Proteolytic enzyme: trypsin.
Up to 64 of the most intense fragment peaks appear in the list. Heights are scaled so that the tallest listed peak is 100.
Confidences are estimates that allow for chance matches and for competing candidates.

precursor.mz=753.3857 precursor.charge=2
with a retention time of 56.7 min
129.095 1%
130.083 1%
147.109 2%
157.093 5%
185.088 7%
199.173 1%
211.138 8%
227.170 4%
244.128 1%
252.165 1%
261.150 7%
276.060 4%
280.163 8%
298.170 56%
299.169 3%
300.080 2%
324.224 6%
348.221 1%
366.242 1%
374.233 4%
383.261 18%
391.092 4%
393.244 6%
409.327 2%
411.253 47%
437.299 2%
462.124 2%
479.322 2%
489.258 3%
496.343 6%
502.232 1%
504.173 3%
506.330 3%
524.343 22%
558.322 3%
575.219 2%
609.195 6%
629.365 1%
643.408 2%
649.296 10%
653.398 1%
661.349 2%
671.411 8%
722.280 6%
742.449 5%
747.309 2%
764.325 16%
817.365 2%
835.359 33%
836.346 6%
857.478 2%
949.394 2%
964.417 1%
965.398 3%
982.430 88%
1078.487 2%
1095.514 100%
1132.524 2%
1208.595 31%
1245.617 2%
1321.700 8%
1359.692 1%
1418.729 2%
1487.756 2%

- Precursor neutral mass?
  Taking the proton mass 1.00728 off the m/z and then multiplying by 2 gives 1504.757 Da.

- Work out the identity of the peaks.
  147.109: y1 +K | 261.150: y2 +N | 374.233: y3 +L | 489.258: y4 +D | 649.296: y5 +C(cam) | 764.325: y6 +D | 835.359: y7 +A | 982.430: y8 +F | 1095.514: y9 +I | 1208.595: y10 +I | 1321.700: y11 +L | 661.349: y11++ | 1418.729: y12 +P | 185.088: b2 +SP | 298.170: b3 +L | 411.253: b4 +I | 524.343: b5 +I | 671.411: b6 +F | 742.449: b7 +A | 857.478: b8 +D | 1132.524: b10 +C(cam)D | 1245.617: b11 +L | 1359.692: b12 +N | 130.083: y1-NH3 | 244.128: y2-NH3 | 747.309: y6-NH3 | 817.365: y7-H2O | 964.417: y8-H2O | 965.398: y8-NH3 | 1078.487: y9-NH3 | 280.163: b3-H2O | 393.244: b4-H2O | 506.330: b5-H2O | 653.398: b6-H2O | 157.093: a2 | 383.261: a4 | 496.343: a5 | 643.408: a6 | 276.060: DC(cam) internal | 324.224: PLI internal | 391.092: DC(cam)D internal | 462.124: ADC(cam)D internal | 504.173: DC(cam)DL internal | 299.169: b3 iso1

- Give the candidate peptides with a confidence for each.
  SPLIIFADC(cam)DLNK (confident, 99%)

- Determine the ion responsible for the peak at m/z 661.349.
  The peak at m/z 661.349 is y11++: the last 11 residues (LIIFADCDLNK), charge 2+.

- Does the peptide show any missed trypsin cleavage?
  None were missed.